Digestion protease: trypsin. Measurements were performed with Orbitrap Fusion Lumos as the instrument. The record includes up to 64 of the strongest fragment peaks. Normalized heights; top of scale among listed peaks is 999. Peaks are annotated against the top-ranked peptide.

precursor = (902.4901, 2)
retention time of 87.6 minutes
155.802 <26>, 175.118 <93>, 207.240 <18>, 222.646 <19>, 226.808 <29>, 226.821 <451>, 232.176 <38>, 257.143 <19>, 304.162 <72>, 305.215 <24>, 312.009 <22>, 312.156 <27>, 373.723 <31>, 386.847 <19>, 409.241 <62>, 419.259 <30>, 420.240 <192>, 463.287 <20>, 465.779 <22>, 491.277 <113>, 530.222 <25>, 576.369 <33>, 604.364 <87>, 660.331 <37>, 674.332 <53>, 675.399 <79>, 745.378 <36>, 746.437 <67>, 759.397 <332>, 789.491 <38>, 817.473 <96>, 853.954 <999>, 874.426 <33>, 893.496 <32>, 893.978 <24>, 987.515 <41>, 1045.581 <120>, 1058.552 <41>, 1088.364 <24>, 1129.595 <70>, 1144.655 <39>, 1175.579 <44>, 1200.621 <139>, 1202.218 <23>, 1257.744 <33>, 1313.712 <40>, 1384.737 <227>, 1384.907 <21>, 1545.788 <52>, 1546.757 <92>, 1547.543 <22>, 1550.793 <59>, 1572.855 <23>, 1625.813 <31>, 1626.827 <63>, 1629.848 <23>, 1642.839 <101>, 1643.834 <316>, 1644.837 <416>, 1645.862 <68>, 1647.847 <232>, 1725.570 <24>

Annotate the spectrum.
- 175.118: y1
- 304.162: y2
- 305.215: intact tag
- 420.240: b1
- 463.287: a2
- 491.277: b2
- 530.222: y4-NH3
- 576.369: a3
- 604.364: b3
- 660.331: y5
- 675.399: b4
- 746.437: b5
- 759.397: y6
- 817.473: b6
- 874.426: y7
- 893.496: precursor-H2O++
- 893.978: precursor-NH3++
- 987.515: y8
- 1045.581: b8
- 1058.552: y9
- 1129.595: y10
- 1144.655: b9
- 1200.621: y11
- 1257.744: b10
- 1313.712: y12
- 1384.737: y13
- 1629.848: b13

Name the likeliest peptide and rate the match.
(+304.21)-DAIAAAIDVLNEER
Certainty: confident, 99%
Other possibilities: n/a